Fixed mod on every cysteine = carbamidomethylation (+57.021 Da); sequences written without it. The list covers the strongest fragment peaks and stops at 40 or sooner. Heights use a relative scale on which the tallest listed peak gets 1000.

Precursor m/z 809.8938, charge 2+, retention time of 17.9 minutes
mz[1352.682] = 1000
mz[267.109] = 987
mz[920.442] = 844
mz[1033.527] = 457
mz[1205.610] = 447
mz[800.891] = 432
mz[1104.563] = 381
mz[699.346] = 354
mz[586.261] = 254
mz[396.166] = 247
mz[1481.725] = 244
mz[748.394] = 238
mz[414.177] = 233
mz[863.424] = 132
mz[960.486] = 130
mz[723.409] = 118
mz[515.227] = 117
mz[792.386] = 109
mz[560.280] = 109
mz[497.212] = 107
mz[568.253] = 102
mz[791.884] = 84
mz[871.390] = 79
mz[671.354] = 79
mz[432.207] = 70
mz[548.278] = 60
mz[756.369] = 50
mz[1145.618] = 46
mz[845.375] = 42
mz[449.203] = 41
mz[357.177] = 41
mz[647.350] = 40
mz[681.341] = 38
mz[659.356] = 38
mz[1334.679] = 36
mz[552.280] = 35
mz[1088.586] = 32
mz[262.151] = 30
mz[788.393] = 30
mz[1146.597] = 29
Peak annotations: y2 +SR 262.151, y5 +NTA 548.278, y6 +V 647.350, y7 +T 748.394, y8 +D 863.424, y9 +G 920.442, y10 +I 1033.527, y11 +A 1104.563, y12 +T 1205.610, y13 +F 1352.682, y14 +E 1481.725, b2 +HE 267.109, b3 +F 414.177, b4 +T 515.227, b5 +A 586.261, b6 +I 699.346, b7 +G 756.369, b8 +D 871.390, y13-H2O 1334.679, b3-H2O 396.166, b4-H2O 497.212, b5-H2O 568.253, b6-H2O 681.341, a6 671.354, p-H2O²⁺ 800.891, internal-AIGD 357.177, internal-EFTA 449.203
Top hit: HEFTAIGDTVNTASR (prob. 99%)
Calculated mass: 1617.7747 Da; Error: -1.0 ppm; Share of listed intensity explained: 89%; Cleavages seen: 11 of 14; Taxon: Myxococcus xanthus; Measured neutral mass: 1617.773 Da; Order not fixed by the main ion series: N11-A13, S14-R15

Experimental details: The biological source of the sample is Myxococcus xanthus DK 1622. The proteins were cleaved with trypsin. The measurements used Orbitrap Exploris 480 as the mass spectrometer and HCD for fragmentation.